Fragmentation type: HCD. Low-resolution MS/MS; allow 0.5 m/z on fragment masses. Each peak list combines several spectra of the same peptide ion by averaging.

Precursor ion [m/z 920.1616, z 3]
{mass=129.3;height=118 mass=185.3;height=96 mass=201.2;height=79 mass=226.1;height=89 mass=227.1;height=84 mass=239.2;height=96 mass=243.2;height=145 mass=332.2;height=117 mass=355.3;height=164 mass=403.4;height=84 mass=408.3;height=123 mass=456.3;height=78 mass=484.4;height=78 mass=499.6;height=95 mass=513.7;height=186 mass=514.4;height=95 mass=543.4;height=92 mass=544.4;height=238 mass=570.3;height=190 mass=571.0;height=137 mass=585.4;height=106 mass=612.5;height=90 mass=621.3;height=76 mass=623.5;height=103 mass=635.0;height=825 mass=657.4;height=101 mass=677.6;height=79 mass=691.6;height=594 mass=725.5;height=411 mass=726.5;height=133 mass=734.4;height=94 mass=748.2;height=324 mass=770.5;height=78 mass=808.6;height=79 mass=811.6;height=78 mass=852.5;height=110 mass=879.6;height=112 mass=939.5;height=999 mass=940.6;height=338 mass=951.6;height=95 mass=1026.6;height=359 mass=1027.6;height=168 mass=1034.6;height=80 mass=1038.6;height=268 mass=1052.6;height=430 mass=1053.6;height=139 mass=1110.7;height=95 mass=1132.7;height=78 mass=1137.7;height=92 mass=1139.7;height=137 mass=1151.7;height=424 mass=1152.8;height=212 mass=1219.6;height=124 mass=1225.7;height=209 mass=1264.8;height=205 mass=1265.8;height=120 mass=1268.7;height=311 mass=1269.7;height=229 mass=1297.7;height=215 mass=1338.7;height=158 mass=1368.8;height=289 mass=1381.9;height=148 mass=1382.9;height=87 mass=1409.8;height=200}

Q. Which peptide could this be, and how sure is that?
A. THPEFIPGFLELLIVLPQETSSYK [very high, 99%]

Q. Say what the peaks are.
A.
* 484.4 = y4
* 585.4 = y5
* 939.5 = y8
* 1052.6 = y9
* 1151.7 = y10
* 1264.8 = y11
* 239.2 = b2
* 612.5 = b5
* 725.5 = b6
* 879.6 = b8
* 1026.6 = b9
* 1139.7 = b10
* 570.3 = b10(2+)
* 1268.7 = b11
* 635.0 = b11(2+)
* 1381.9 = b12
* 691.6 = b12(2+)
* 748.2 = b13(2+)
* 1034.6 = y9-H2O
* 726.5 = b6+i
* 940.6 = y8+i
* 1027.6 = b9+i
* 1053.6 = y9+i
* 1152.8 = y10+i
* 1265.8 = y11+i
* 1269.7 = b11+i
* 1382.9 = b12+i

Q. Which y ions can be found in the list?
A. y4, y5, y8, y9, y10 and y11.

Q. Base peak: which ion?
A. m/z 939.5 is due to y8, that is, the last 8 residues (PQETSSYK), charge 1+.

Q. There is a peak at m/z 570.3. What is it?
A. It is b10(2+) at m/z 570.3: the first 10 residues (THPEFIPGFL), charge 2+.